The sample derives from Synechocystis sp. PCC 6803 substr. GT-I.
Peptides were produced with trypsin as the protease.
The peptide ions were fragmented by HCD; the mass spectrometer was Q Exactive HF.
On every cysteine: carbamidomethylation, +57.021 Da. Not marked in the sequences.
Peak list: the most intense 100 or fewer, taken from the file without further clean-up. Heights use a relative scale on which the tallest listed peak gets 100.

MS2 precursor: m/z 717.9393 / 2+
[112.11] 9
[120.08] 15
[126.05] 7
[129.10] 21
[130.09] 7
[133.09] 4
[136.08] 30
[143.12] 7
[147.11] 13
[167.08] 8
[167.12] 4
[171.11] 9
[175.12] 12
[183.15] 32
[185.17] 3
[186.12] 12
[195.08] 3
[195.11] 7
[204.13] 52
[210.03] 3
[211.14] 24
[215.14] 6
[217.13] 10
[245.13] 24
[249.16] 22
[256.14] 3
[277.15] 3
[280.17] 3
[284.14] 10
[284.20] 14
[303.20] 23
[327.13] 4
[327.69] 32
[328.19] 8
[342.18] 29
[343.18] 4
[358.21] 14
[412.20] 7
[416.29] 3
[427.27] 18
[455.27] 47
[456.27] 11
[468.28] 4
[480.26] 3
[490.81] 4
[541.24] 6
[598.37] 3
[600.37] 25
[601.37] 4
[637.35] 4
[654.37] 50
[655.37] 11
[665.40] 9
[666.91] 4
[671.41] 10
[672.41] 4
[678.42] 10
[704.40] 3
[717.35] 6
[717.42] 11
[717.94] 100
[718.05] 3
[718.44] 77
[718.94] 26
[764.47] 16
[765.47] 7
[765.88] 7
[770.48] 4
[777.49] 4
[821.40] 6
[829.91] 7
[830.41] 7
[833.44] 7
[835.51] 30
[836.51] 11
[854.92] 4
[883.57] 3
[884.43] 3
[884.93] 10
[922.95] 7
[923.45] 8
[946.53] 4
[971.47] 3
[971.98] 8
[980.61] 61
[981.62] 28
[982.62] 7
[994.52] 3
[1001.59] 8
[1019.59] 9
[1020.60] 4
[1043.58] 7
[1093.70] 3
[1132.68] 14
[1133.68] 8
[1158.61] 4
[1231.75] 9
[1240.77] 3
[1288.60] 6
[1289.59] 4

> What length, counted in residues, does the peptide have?
Length: 14 residues.

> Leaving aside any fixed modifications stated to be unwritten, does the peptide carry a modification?
No.

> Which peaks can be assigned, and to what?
{"147.11": "y1", "204.13": "y2", "303.20": "y3", "416.29": "y4", "600.37": "y6", "671.41": "y7", "770.48": "y8", "883.57": "y9", "980.61": "y10", "490.81": "y10++", "1093.70": "y11", "1240.77": "y12", "195.11": "b2", "342.18": "b3", "455.27": "b4", "665.40": "b6", "764.47": "b7", "835.51": "b8", "1019.59": "b10", "1132.68": "b11", "1231.75": "b12", "129.10": "y1-H2O", "130.09": "y1-NH3", "186.12": "y2-H2O", "1001.59": "b10-H2O", "167.12": "a2", "427.27": "a4", "717.94": "prec++", "143.12": "internal VA-CO", "171.11": "internal VA", "183.15": "internal LP-CO", "211.14": "internal LP", "217.13": "internal PF-CO", "245.13": "internal PF", "284.20": "internal LVA", "358.21": "internal PFL", "120.08": "immonium F", "343.18": "b3 isotope", "456.27": "b4 isotope", "601.37": "y6 isotope", "672.41": "y7 isotope", "718.44": "prec++ isotope", "718.94": "prec++ 2nd isotope", "765.47": "b7 isotope", "836.51": "b8 isotope", "981.62": "y10 isotope", "982.62": "y10 2nd isotope", "1020.60": "b10 isotope", "1133.68": "b11 isotope"}

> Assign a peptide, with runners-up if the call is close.
PPFLPLVAPSLVGK
Certainty: 99%

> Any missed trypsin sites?
None present.

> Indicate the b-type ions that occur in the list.
b2, b3, b4, b6, b7, b8, b10, b11 and b12.